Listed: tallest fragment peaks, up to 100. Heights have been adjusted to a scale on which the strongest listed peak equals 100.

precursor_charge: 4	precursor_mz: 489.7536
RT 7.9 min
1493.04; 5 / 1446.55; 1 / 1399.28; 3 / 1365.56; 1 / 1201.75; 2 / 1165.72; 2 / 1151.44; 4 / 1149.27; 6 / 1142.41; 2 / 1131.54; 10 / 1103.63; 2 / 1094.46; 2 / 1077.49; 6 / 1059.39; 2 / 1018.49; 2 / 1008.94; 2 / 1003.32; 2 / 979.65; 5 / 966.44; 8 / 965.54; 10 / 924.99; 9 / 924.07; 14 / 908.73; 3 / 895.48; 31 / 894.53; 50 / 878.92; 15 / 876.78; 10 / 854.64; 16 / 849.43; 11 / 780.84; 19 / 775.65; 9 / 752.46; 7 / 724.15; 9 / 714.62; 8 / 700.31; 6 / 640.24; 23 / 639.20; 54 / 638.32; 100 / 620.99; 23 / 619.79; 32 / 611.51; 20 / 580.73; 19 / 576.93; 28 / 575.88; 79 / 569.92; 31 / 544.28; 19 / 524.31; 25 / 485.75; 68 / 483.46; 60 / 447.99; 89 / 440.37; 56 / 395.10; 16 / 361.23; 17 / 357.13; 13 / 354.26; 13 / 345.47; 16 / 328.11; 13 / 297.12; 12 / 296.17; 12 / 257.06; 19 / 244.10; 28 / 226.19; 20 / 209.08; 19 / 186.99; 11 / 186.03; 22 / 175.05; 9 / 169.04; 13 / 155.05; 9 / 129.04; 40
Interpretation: AHSVENPAGQAPEAKPQPK
Probability: 0.99
Monoisotopic mass: 1954.9861 Da; Precursor error: -0.4 ppm; Share of listed intensity explained: 55%; Protein's organism: Mus musculus; Precursor neutral mass: 1954.985 Da; Order taken from the database: A1-H2, V4-E5, G9-Q10, E13-Q17, P18-K19
Marked peaks: 129.04 -> y1-H2O | 209.08 -> b2 | 226.19 -> y2-H2O | 244.10 -> y2 | 296.17 -> b3 | 354.26 -> y3-H2O | 440.37 -> y13+++ | 447.99 -> y8++ | 483.46 -> y9++ | 524.31 -> b5 | 575.88 -> y11++ | 580.73 -> b12++ | 611.51 -> y12++ | 638.32 -> b6 | 639.20 -> b6 isotope | 894.53 -> y8 | 895.48 -> y8 isotope | 965.54 -> y9

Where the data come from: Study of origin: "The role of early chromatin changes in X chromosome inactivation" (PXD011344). The specimen is from Mus musculus. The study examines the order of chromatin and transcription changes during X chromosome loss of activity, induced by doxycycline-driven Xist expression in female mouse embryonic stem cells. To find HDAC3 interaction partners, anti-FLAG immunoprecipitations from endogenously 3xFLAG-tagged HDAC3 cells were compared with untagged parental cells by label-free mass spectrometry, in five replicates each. Conditions of this sample: strain: TX1072 female embryonic stem cell line or derived clone; material: embryonic stem cell nuclear extract; extract: anti-FLAG immunoprecipitation, on-bead digest. Digestion was done with trypsin. Instrument: Orbitrap Fusion; fragmentation: HCD. Fragment tolerance: 0.5 m/z.